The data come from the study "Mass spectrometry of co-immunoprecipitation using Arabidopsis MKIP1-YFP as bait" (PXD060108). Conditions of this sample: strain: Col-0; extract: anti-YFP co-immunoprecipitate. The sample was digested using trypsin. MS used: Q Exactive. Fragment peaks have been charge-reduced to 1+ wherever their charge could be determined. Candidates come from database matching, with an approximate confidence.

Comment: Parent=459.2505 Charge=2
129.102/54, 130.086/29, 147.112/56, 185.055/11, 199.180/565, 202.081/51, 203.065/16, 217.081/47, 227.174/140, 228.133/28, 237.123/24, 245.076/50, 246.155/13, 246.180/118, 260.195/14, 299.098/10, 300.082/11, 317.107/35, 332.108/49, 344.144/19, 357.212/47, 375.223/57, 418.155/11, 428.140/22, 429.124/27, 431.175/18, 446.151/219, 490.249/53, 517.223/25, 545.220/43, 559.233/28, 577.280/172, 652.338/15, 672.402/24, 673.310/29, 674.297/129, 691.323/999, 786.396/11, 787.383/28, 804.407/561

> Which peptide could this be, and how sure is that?
ILNSDEVK
Match probability: 95%

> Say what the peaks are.
y1 at 147.112, y2 at 246.180, y3 at 375.223, y4 at 490.249, y5 at 577.280, y6 at 691.323, y7 at 804.407, b2 at 227.174, y1-18 at 129.102, y1-17 at 130.086, y3-18 at 357.212, y6-18 at 673.310, y6-17 at 674.297, y7-18 at 786.396, y7-17 at 787.383, a2 at 199.180, internal SD-18 at 185.055, internal NS at 202.081, internal SD at 203.065, internal DE-28 at 217.081, internal LN at 228.133, internal DE at 245.076, internal NSD-18 at 299.098, internal NSD at 317.107, internal SDE at 332.108, internal DEV at 344.144, internal SDEV at 431.175, internal NSDE at 446.151

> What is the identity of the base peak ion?
At m/z 691.323: y6, corresponding to the last 6 residues (NSDEVK), charge 1+.